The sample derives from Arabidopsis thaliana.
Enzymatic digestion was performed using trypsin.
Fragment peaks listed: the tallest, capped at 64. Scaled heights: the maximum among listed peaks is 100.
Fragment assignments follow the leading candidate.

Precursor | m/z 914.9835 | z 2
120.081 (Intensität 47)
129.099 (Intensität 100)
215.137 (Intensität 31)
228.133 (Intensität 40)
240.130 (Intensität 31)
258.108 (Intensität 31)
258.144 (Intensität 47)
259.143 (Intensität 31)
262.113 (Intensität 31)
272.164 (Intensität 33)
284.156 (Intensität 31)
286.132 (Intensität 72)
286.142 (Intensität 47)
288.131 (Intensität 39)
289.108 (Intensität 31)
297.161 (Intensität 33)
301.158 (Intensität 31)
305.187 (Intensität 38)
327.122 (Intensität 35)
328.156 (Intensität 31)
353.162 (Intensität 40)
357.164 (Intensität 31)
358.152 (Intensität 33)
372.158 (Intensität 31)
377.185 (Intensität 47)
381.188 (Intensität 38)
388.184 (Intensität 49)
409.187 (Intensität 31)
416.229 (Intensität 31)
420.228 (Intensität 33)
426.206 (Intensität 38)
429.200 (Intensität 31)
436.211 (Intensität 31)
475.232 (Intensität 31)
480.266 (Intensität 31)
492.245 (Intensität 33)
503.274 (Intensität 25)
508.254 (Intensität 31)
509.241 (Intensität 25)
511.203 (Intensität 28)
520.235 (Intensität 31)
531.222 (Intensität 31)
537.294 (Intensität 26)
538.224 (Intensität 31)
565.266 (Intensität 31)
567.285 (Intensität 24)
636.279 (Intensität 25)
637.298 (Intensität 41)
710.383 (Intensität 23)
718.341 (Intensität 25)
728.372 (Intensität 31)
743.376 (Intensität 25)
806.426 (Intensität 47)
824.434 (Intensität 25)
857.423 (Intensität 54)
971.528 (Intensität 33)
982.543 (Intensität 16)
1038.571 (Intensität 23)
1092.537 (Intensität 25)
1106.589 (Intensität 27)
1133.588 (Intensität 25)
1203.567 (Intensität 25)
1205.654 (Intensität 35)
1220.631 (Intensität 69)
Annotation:
503.274,y4
1106.589,y10
1205.654,y11 +V
420.228,b4
824.434,b8
728.372,b14 2+
258.144,y2-NH3
806.426,b8-H2O
120.081,imm(F)
Proposed peptide: SKGFGFVTLSSSQEVQK
Chance of being right: 0.90
Modifications: none; Chemical formula: C81H129N21O27; Precursor error: +8.6 ppm; Intensity explained: 14%; Cleavages seen: 6 of 16; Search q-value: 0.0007; Order not shown by the fragments: S1-F4, G5-F6, L9-Q13, V15-K17